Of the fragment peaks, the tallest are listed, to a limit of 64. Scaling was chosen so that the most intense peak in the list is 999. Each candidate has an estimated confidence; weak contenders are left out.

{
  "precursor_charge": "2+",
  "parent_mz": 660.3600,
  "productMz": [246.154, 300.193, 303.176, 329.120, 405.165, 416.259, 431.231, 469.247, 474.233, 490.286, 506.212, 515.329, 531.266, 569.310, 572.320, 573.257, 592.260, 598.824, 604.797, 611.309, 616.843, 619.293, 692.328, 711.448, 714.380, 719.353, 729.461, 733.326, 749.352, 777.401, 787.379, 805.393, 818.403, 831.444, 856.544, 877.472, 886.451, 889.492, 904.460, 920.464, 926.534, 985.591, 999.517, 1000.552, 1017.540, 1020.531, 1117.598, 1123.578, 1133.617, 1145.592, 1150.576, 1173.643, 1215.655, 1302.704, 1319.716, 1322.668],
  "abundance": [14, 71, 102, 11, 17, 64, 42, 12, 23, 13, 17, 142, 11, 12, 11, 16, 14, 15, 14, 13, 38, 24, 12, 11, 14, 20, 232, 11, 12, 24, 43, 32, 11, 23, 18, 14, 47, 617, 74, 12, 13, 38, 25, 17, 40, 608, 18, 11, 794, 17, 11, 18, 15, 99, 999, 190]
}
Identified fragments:
| m/z | ion |
|---|---|
| 246.154 | y2+ |
| 303.176 | y3+ |
| 416.259 | y4+ |
| 515.329 | y5+ |
| 729.461 | y6+ |
| 889.492 | y7+ |
| 1020.531 | y8+ |
| 1133.617 | y9+ |
| 616.843 | y10++ |
| 300.193 | b3+ |
| 431.231 | b4+ |
| 805.393 | b6+ |
| 904.460 | b7+ |
| 1017.540 | b8+ |
| 1145.592 | b10+ |
| 1215.655 | y10-NH3+ |
| 573.257 | b5-H2O+ |
| 787.379 | b6-H2O+ |
| 886.451 | b7-H2O+ |
| 777.401 | a6+ |
| 1319.716 | precursor+ |
| 474.233 | C(+57.02)K(+86.04)V internal |
| 506.212 | MC(+57.02)K(+86.04) internal |
| 619.293 | LMC(+57.02)K(+86.04) internal |
Sequences that fit:
1) SVLMC(+57.02)K(+86.04)VLGAR (90%)
PTMs: carbamidomethylation on C5 and hydroxyisobutyrylation on K6
Formula: C56H102N16O16S2
Calculated mass: 1318.7101 Da
Precursor error: -3.5 ppm
Intensity explained: 85%
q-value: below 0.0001
Residues whose order the peaks leave open: none

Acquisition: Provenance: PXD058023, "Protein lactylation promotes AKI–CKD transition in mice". The sample was prepared from Mus musculus. Experimental condition: material: kidney. Cleavage enzyme: trypsin. MS used: timsTOF Pro. Fragment m/z values are singly charged equivalents where a charge could be assigned, and as recorded otherwise.